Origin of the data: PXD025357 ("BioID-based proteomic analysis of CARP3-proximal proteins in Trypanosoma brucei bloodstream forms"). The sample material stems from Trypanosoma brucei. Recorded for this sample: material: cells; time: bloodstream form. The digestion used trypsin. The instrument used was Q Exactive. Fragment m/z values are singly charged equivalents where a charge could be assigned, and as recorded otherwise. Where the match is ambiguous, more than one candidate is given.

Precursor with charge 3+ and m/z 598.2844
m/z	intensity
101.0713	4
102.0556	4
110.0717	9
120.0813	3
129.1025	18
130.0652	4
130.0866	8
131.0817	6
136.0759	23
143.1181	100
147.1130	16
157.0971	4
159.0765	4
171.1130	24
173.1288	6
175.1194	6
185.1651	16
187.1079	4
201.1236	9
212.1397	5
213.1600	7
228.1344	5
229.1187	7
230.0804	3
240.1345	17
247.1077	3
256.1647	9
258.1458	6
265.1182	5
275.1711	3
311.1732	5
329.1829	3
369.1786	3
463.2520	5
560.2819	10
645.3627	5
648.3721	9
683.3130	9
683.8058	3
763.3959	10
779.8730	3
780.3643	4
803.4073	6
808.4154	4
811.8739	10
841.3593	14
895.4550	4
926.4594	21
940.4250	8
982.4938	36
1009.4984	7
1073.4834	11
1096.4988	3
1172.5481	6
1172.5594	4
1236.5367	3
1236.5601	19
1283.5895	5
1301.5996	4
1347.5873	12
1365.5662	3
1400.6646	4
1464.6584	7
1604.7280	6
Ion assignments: 101.0713 immonium Q, 102.0556 immonium E, 129.1025 y1-H2O, 130.0866 y1-NH3, 131.0817 internal-GT-CO, 136.0759 immonium Y, 143.1181 a2, 147.1130 y1, 159.0765 internal-GT, 171.1130 b2, 173.1288 internal-TV-CO, 201.1236 internal-TV, 228.1344 b3, 229.1187 internal-VE, 258.1458 y2-NH3, 275.1711 y2, 311.1732 b4-H2O, 329.1829 b4, 463.2520 y4, 648.3721 y5, 763.3959 y6, 779.8730 y13-CH4SO++, 811.8739 y13++, 926.4594 y7, 1009.4984 y8-CH4SO, 1172.5594 y9-CH4SO, 1236.5601 y9, 1301.5996 y10-CH4SO, 1347.5873 y10-H2O, 1400.6646 y11-CH4SO, 1464.6584 y11, 1604.7280 y13-H2O
Leading candidate: GLGTVEYM(+15.99)YDK(+57.02)STQK [0.90]
Monoisotopic mass: 1791.8349 Da
Precursor mass error: -2.0 ppm
Bond coverage: 10 of 14
From protein: Acetyl-CoA carboxylase, putative (Tb08.10K10.720, Q57YR7)
Organism: Trypanosoma brucei